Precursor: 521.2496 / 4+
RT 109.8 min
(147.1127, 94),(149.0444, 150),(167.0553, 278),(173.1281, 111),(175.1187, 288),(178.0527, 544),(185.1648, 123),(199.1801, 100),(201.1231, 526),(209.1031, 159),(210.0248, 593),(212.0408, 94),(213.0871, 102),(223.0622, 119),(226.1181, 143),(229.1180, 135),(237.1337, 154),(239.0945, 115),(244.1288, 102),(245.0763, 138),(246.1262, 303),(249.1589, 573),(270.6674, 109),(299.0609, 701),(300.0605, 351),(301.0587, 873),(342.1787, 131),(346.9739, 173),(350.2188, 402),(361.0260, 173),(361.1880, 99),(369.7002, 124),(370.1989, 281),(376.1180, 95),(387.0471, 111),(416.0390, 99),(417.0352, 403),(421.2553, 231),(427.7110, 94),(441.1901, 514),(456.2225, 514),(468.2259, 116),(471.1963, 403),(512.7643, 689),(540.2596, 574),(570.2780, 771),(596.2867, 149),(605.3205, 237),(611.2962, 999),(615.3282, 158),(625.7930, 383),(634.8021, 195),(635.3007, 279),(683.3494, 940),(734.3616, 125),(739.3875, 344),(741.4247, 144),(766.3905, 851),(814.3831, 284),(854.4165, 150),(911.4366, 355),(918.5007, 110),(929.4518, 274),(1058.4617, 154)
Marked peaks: 175.1187 = y(1) +R; 441.1901 = y(3) +YC; 540.2596 = y(4) +V; 611.2962 = y(5) +A; 739.3875 = y(6) +K; 370.1989 = y(6) 2+; 854.4165 = y(7) +D; 427.7110 = y(7) 2+; 911.4366 = y(8) +G; 456.2225 = y(8) 2+; 512.7643 = y(9) 2+ +L; 570.2780 = y(10) 2+ +D; 634.8021 = y(11) 2+ +E; 350.2188 = b(3) +IVH; 421.2553 = b(4) +A; 683.3494 = b(6) +FD; 342.1787 = b(6) 2+; 814.3831 = b(7) +M; 1058.4617 = b(9) +ED; 625.7930 = y(11)-H2O 2+; 185.1648 = a(2); 201.1231 = internal-DL-CO; 209.1031 = internal-HA; 229.1180 = internal-DL; 237.1337 = internal-VH; 244.1288 = internal-DK; 245.0763 = internal-ED; 376.1180 = internal-DME; 471.1963 = internal-HAFD; 635.3007 = y(11) 2+ isotope
Putative IDs: {"IVHAFDMEDLGDKAVYCR": "secure"}
Modified residues: none
Chemical formula: C91H140N24O28S2
Bonds covered: 13 of 17
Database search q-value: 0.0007
Observed mass: 2080.969 Da
Residues whose order the peaks leave open: I1-H3, F5-D6, Y16-C17

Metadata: Organisms in this study: Homo sapiens and Mus musculus. Protein cleavage by trypsin. These spectra were measured on Q Exactive.